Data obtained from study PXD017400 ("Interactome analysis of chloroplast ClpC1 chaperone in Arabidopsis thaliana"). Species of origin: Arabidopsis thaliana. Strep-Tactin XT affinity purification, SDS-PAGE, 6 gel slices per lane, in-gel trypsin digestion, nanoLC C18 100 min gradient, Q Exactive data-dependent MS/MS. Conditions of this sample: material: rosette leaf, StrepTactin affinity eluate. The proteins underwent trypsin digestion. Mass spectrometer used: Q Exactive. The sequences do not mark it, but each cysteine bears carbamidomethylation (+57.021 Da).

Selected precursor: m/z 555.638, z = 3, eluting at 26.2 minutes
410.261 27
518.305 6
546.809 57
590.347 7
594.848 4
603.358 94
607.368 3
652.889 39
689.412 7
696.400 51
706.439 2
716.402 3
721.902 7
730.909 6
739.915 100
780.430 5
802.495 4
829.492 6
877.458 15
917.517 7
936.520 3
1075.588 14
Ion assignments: 410.261 = y6(2+), 518.305 = y8(2+), 546.809 = y9(2+), 590.347 = y4-NH3, 594.848 = y10-NH3(2+), 603.358 = y10(2+), 607.368 = y4, 652.889 = y11(2+), 689.412 = y5-NH3, 696.400 = y12(2+), 706.439 = y5, 730.909 = y13-H2O(2+), 739.915 = y13(2+), 802.495 = y6-NH3, 917.517 = y7-NH3, 1075.588 = y9-NH3
Rank 1: DASSVLGTDIVLYRR, 0.99
Modifications: none | Formula: C72H121N21O24 | Calculated mass: 1663.8893 Da | Observed mass: 1663.892 Da